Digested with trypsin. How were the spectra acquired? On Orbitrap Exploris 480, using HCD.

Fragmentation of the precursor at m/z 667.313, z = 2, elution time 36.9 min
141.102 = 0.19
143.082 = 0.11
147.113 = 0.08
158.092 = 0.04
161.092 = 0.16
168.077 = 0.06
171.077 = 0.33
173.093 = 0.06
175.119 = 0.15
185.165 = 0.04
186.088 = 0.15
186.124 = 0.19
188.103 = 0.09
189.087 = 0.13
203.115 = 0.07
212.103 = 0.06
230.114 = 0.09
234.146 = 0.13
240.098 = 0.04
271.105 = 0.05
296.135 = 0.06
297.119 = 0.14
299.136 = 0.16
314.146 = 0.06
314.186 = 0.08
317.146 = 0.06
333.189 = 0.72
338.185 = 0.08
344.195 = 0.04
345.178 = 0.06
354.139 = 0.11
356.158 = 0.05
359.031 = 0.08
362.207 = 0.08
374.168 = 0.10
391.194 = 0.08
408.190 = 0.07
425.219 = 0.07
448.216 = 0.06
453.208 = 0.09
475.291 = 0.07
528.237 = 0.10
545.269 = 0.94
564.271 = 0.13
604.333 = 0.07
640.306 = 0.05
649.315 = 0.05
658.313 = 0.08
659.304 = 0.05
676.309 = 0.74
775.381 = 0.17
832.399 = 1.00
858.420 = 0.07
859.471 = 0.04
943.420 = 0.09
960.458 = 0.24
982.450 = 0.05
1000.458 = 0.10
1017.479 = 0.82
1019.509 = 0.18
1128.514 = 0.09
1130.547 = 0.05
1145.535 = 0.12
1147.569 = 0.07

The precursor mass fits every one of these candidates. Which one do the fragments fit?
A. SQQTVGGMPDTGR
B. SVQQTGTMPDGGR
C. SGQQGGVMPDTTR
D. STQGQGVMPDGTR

Choice D (STQGQGVMPDGTR). For the b and y ions, the match counts are 6 for A, 1 for B, 1 for C and 14 for D.

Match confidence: very high
Annotation: 175.119 = y(1) | 333.189 = y(3) | 448.216 = y(4) | 545.269 = y(5) | 676.309 = y(6) | 775.381 = y(7) | 832.399 = y(8) | 960.458 = y(9) | 1017.479 = y(10) | 1145.535 = y(11) | 189.087 = b(2) | 317.146 = b(3) | 374.168 = b(4) | 658.313 = b(7) | 158.092 = y(1)-NH3 | 528.237 = y(5)-NH3 | 408.190 = y(8)-NH3(2+) | 1000.458 = y(10)-NH3 | 1128.514 = y(11)-NH3 | 564.271 = y(11)-H2O(2+) | 171.077 = b(2)-H2O | 299.136 = b(3)-H2O | 356.158 = b(4)-H2O | 640.306 = b(7)-H2O | 161.092 = a(2) | 186.088 = internal QG | 212.103 = internal TQ-H2O | 230.114 = internal TQ | 314.146 = internal QGQ